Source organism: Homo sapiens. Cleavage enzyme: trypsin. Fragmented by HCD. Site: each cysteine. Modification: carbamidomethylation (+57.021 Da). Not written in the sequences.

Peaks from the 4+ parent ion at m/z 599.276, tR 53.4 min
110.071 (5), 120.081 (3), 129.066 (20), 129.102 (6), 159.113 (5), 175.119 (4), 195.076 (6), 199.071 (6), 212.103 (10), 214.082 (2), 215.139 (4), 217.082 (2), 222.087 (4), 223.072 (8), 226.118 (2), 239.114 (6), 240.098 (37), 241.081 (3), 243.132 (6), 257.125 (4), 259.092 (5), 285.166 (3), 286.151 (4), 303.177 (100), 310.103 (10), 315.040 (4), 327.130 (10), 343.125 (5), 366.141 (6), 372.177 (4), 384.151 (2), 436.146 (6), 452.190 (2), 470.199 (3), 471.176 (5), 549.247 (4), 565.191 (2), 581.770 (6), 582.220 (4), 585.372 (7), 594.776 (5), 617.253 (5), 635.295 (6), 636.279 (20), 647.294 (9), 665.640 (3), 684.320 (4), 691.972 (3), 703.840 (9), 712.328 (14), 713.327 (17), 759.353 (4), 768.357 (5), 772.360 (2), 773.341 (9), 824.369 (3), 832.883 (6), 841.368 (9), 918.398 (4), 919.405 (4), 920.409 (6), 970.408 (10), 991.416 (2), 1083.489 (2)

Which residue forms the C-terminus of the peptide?
It is arginine (R).

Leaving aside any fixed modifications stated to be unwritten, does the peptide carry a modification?
Yes, namely deamidation on N18.

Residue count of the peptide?
20 residues.

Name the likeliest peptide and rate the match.
QQSGSELEELMNKFHSMN(+0.98)QR
Match probability: 99%

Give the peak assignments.
175.119 (y1) | 303.177 (y2) | 549.247 (y4) | 636.279 (y5) | 773.341 (y6) | 920.409 (y7) | 581.770 (y9++) | 647.294 (y10++) | 703.840 (y11++) | 768.357 (y12++) | 832.883 (y13++) | 684.320 (y17+++) | 713.327 (y18+++) | 257.125 (b2) | 617.253 (b6) | 285.166 (y2-H2O) | 286.151 (y2-NH3) | 452.190 (y7-NH3++) | 759.353 (y12-H2O++) | 824.369 (y13-NH3++) | 239.114 (b2-H2O) | 240.098 (b2-NH3) | 327.130 (b3-NH3) | 384.151 (b4-NH3) | 470.199 (b5-H2O) | 471.176 (b5-NH3) | 712.328 (b7-H2O) | 841.368 (b8-H2O) | 970.408 (b9-H2O) | 1083.489 (b10-H2O) | 594.776 (parent-H2O++++) | 199.071 (int. SE-H2O) | 215.139 (int. EL-CO) | 217.082 (int. SE) | 241.081 (int. EE-H2O) | 243.132 (int. EL) | 259.092 (int. EE) | 372.177 (int. ELE) | 110.071 (H immonium) | 120.081 (F immonium)

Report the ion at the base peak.
The ion y2 accounts for m/z 303.177: the last 2 residues (QR), charge 1+.

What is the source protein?
Epidermal growth factor receptor kinase substrate 8-like protein 2 (EPS8L2, Q9H6S3), residues 691 to 710.

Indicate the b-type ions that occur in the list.
b2 and b6.